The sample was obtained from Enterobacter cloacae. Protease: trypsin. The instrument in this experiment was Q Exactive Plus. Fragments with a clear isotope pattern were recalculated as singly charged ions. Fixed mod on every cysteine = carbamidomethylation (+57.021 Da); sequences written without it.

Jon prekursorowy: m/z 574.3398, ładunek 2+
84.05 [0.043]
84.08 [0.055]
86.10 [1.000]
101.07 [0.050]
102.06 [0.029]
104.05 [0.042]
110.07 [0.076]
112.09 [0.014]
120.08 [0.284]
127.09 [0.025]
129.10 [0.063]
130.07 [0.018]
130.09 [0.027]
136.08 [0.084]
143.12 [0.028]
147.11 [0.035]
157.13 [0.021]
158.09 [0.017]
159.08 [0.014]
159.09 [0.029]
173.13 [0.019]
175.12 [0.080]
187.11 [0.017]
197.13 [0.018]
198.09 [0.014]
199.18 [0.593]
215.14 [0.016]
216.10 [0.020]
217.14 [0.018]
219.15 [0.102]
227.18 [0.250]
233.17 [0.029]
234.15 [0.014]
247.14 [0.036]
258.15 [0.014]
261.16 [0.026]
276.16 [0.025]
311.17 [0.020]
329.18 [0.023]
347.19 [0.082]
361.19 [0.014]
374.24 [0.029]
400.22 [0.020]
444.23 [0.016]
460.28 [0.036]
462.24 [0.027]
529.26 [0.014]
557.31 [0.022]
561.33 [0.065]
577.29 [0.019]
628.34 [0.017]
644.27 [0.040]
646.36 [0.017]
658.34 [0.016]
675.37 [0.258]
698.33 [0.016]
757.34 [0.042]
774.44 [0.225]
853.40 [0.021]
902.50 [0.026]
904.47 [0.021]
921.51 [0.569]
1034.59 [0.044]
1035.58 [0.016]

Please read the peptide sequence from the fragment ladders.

In neutral form, the 2+ precursor at m/z 574.3398 has a mass of 1146.665 Da.

y-ion series, C-terminus onward, starting at 19.018 (water plus a proton):
y1 147.11: +128.09 = K
y2 276.16: +129.05 = E
y3 347.19: +71.03 = A
y4 460.28: +113.09 = L/I
y5 561.33: +101.05 = T
y6 675.37: +114.04 = N
y7 774.44: +99.07 = V
y8 921.51: +147.07 = F
y9 1034.59: +113.08 = L/I
Mass difference, last y ion to MH+: 113.08 = L/I

b series, N-terminal residue first, counted from a proton (1.007):
b2 227.18: +226.17 = possibly L/I + L/I
b3 374.24: +147.06 = F

The matched sequence, LLFVNTLAEK, has a theoretical mass of 1146.665 Da. These steps cannot tell L from I.

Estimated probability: 0.99
Marked peaks: y1 at 147.11 | y2 at 276.16 | y3 at 347.19 | y4 at 460.28 | y5 at 561.33 | y6 at 675.37 | y7 at 774.44 | y8 at 921.51 | y9 at 1034.59 | b2 at 227.18 | b3 at 374.24 | y1-H2O at 129.10 | y1-NH3 at 130.09 | y2-H2O at 258.15 | y3-H2O at 329.18 | y6-NH3 at 658.34 | y8-NH3 at 904.47 | a2 at 199.18 | internal TL-H2O at 197.13 | internal NT-H2O at 198.09 | internal TL at 215.14 | internal NT at 216.10 | internal FV-CO at 219.15 | internal LF-CO at 233.17 | internal FV at 247.14 | internal LF at 261.16 | internal FVN at 361.19 | internal NTLA at 400.22 | internal FVNT at 462.24 | imm. E-H2O at 84.05 | imm. K-NH3 at 84.08 | imm. L/I at 86.10 | imm. E at 102.06 | imm. F at 120.08